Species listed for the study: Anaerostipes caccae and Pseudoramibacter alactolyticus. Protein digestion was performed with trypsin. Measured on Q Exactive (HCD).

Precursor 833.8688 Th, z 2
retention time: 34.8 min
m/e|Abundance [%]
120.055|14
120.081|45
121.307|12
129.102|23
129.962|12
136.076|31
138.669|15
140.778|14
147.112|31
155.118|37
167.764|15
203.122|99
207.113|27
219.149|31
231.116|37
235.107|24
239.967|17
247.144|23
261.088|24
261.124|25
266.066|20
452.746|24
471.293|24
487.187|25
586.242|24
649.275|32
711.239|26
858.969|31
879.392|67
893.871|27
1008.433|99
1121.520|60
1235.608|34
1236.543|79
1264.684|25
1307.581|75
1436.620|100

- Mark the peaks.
  649.275 y5 | 879.392 y7 +MV | 1008.433 y8 +E | 1121.520 y9 +L | 1236.543 y10 +D | 1307.581 y11 +A | 1436.620 y12 +E | 231.116 b2 +VM | 203.122 a2 | 261.088 int. ME

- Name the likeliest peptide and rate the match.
  VMEADLEMVREEES [99%]